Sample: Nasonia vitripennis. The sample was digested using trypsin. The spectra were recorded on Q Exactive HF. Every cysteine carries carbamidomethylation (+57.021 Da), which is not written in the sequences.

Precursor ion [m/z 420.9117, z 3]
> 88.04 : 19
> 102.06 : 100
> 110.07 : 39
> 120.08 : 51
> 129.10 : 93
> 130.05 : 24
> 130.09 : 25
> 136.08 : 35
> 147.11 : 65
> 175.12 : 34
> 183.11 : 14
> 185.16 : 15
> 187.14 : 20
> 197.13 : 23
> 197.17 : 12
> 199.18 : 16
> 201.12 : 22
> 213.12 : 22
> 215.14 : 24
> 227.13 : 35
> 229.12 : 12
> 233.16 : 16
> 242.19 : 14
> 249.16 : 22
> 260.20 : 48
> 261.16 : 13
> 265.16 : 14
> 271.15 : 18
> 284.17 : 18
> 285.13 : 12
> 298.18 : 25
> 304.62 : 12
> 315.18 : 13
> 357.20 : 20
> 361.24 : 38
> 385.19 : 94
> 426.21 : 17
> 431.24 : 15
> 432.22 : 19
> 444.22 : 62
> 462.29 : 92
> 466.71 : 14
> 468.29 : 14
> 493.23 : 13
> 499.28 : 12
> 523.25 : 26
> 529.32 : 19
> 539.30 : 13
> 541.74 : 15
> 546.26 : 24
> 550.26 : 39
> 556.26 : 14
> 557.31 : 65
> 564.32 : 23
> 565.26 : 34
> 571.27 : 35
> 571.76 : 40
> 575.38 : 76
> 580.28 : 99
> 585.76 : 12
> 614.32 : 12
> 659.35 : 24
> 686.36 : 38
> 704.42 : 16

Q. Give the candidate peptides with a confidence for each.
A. {"KWEIELTTLK": "near certain, 99%"}

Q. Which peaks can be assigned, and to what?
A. 102.06 is imm E | 129.10 is y1-H2O | 130.09 is y1-NH3 | 147.11 is y1 | 242.19 is y2-H2O | 260.20 is y2 | 315.18 is b2 | 361.24 is y3 | 426.21 is b3-H2O | 444.22 is b3 | 462.29 is y4 | 539.30 is b4-H2O | 557.31 is b4 | 575.38 is y5 | 704.42 is y6

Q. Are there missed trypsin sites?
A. 1 altogether: after K1.

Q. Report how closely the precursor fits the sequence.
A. Calculation gives m/z 420.9115, hence an error of +0.6 ppm.

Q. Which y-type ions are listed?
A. y1, y2, y3, y4, y5 and y6.